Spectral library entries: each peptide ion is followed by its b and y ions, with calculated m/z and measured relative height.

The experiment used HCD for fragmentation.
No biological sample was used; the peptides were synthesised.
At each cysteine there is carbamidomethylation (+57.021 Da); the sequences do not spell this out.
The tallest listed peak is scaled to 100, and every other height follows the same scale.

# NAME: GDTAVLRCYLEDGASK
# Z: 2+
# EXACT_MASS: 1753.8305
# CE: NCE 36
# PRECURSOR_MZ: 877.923
Product m/z Relative    ion
===================================
147.11      48          y1
173.06      8           b2
234.14      100         y2
274.10      21          b3
305.18      17          y3
345.14      26          b4
362.20      64          y4
444.21      14          b5
477.23      25          y5
518.75      2           b9++
557.29      2           b6
606.27      14          y6
639.81      2           b11++
656.32      2           y11++
713.39      16          b7
719.36      5           y7
791.90      18          y14++
873.42      12          b8
882.42      2           y8
1036.49     21          b9
1042.45     6           y9
1149.57     27          b10
1198.55     6           y10
1278.61     26          b11
1311.64     9           y11
1393.64     50          b12
1410.70     6           y12
1450.66     17          b13
1521.70     9           b14
1608.73     2           b15

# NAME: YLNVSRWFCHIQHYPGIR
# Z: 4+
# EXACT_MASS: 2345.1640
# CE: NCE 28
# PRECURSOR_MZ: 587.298
Product m/z Relative    ion
===================================
175.12      1           y1
221.64      2           y4++
277.15      9           b2
303.17      1           y5++
345.22      1           y3
367.20      1           b6++
371.70      1           y6++
391.20      2           b3
435.73      1           y7++
442.28      15          y4
490.27      1           b4
492.27      2           y8++
535.60      1           b12+++
560.80      1           y9++
581.28      2           b13+++
590.63      1           y13+++
605.34      3           y5
619.64      8           y14+++
635.64      1           b14+++
640.82      2           y10++
652.67      10          y15+++
682.32      1           b10++
690.68      100         y16+++
714.35      1           y11++
728.37      28          y17+++
738.86      1           b11++
742.40      5           y6
802.89      2           b12++
807.39      1           y12++
870.46      4           y7
871.42      6           b13++
928.96      1           y14++
952.95      1           b14++
983.54      1           y8
1476.72     1           b11

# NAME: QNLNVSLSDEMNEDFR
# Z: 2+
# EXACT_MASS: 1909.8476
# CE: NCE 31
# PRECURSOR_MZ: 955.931
Product m/z Relative    ion
===================================
175.12      11          y1
243.11      40          b2
322.19      61          y2
356.19      19          b3
437.21      11          y3
470.24      12          b4
566.26      5           y4
569.30      6           b5
680.30      12          y5
811.34      13          y6
940.38      32          y7
1055.41     25          y8
1142.44     62          y9
1255.53     33          y10
1342.56     100         y11
1441.63     18          y12
1555.67     17          y13
1668.75     6           y14

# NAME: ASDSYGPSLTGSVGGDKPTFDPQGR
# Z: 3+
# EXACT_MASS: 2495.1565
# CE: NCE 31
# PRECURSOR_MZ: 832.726
Product m/z Relative    ion
===================================
159.08      10          b2
175.12      11          y1
274.10      6           b3
361.14      14          b4
457.25      100         y4
572.28      20          y5
637.81      8           y12++
719.35      5           y6
759.37      14          y15++
809.89      29          y16++
820.39      4           y7
866.44      11          y17++
909.95      13          y18++
917.45      30          y8
958.48      41          y19++
986.99      67          y20++
1045.54     9           y9
1068.52     10          y21++
1112.04     6           y22++
1274.61     14          y12
1460.71     6           y14
1517.73     14          y15

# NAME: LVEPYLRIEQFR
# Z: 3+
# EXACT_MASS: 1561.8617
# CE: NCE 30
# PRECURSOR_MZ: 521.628
Product m/z Relative    ion
===================================
175.12      3           y1
213.16      22          b2
322.19      1           y2
342.20      4           b3
424.74      4           y6++
450.25      1           y3
481.28      3           y7++
562.81      3           y8++
611.34      76          y9++
675.86      100         y10++
725.40      24          y11++

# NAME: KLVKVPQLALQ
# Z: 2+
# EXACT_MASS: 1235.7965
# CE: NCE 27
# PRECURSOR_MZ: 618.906
Product m/z Relative    ion
===================================
147.08      99          y1
242.19      8           b2
260.16      79          y2
331.20      11          y3
341.25      18          b3
444.28      6           y4
453.81      11          b8++
469.35      15          b4
489.33      62          b9++
545.87      100         b10++
568.42      59          b5
669.39      57          y6
768.46      8           y7
793.53      7           b7
896.56      11          y8
906.61      22          b8
977.65      59          b9
995.62      18          y9
1090.73     48          b10
1108.71     8           y10

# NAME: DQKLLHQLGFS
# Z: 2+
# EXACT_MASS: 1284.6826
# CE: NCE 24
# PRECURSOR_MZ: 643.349
Product m/z Relative    ion
===================================
106.05      10          y1
244.09      32          b2
253.12      26          y2
310.14      10          y3
372.19      8           b3
401.22      3           y7++
423.22      17          y4
432.24      14          b7++
485.27      23          b4
488.78      33          b8++
517.29      40          b9++
521.81      20          y9++
551.28      20          y5
585.84      79          y10++
590.83      100         b10++
598.36      32          b5
688.34      48          y6
735.41      27          b6
801.43      20          y7
863.47      17          b7
914.51      20          y8
976.56      21          b8
1033.58     12          b9
1042.60     17          y9

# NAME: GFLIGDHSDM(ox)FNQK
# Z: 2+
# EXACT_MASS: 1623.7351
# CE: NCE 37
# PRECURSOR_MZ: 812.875
Product m/z Relative    ion
===================================
147.11      19          y1
205.10      100         b2
275.17      13          y2
318.18      72          b3
389.21      15          y3
511.72      4           y8++
536.28      11          y4
597.75      4           y10++
654.29      3           y11++
683.32      9           y5
710.83      2           y12++
740.37      8           b7
798.35      4           y6
827.40      7           b8
885.38      15          y7
942.43      15          b9
1022.44     8           y8
1194.48     14          y10

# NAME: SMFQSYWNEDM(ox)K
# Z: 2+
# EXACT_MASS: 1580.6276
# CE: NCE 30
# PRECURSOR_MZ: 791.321
Product m/z Relative    ion
===================================
147.11      15          y1
219.08      99          b2
294.15      49          y2
366.15      26          b3
409.18      28          y3
494.21      9           b4
538.22      15          y4
581.24      10          b5
652.26      51          y5
682.28      4           y10++
838.34      58          y6
1001.40     51          y7
1088.44     100         y8
1216.49     21          y9
1363.56     17          y10

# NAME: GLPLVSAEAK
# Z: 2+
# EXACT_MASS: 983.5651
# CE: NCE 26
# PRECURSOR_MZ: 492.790
Product m/z Relative    ion
===================================
147.11      1           y1
171.11      3           b2
218.15      4           y2
268.17      1           b3
302.67      1           y6++
347.19      1           y3
359.21      1           y7++
381.25      1           b4
407.74      100         y8++
418.23      1           y4
464.28      1           y9++
480.32      1           b5
505.26      6           y5
567.35      1           b6
604.33      15          y6
717.41      6           y7
814.47      12          y8

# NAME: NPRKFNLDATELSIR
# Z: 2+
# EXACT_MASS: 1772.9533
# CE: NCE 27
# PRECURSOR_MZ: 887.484
Product m/z Relative    ion
===================================
175.12      25          y1
368.20      13          b3
375.24      9           y3
488.32      27          y4
743.89      8           b13++
781.94      78          y13++
789.45      100         y7
830.46      15          y14++
985.52      99          b8
1278.67     14          y11
1286.65     21          b11
1406.76     16          y12

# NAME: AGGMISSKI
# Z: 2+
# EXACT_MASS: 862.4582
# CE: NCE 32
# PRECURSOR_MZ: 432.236
Product m/z Relative    ion
===================================
129.07      49          b2
132.10      12          y1
186.09      76          b3
260.20      50          y2
274.18      3           y5++
317.13      22          b4
347.23      37          y3
434.26      100         y4
547.34      63          y5
678.39      9           y6
735.41      20          y7
792.43      33          y8

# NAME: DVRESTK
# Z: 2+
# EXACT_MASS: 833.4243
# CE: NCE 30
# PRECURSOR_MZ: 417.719
Product m/z Relative    ion
===================================
147.11      58          y1
215.10      4           b2
248.16      10          y2
310.67      3           y5++
335.19      9           y3
360.21      100         y6++
371.20      9           b3
464.24      4           y4
500.25      15          b4
587.28      27          b5
620.34      12          y5
688.33      39          b6